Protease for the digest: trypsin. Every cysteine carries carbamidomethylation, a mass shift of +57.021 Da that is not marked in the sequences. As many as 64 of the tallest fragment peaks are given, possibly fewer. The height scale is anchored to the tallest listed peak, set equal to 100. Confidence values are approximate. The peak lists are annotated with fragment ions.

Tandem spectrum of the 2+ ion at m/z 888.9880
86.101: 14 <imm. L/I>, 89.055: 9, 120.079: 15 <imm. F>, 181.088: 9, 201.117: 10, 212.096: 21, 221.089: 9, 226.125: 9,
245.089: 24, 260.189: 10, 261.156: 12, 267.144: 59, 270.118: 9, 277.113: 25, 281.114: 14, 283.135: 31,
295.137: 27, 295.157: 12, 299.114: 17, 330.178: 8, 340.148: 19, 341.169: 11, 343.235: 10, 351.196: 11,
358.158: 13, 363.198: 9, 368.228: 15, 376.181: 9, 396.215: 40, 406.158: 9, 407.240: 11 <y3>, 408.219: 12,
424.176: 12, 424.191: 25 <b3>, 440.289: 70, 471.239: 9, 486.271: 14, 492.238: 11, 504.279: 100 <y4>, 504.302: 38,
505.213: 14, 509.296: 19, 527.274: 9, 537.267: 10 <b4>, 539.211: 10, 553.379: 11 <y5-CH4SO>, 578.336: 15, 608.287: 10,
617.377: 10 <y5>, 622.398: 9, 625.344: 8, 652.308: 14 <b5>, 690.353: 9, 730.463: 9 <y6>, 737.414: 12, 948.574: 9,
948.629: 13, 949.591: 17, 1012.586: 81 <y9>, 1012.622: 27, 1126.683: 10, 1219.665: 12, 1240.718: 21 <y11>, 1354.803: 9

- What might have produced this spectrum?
  1. FFELDIPNALIPM[Oxidation]IK 99%

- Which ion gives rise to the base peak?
  m/z 504.279 is assigned as y4, that is, the last 4 residues (PMIK), charge 1+.

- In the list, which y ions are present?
  y3, y4, y5, y6, y9 and y11.

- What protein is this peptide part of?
  Glutathionylspermidine synthase preATP-grasp family protein (EC574_00215, A0A083YCV7, Helicobacter pylori), residues 70 to 84; it is shared, with other genes numbering 38.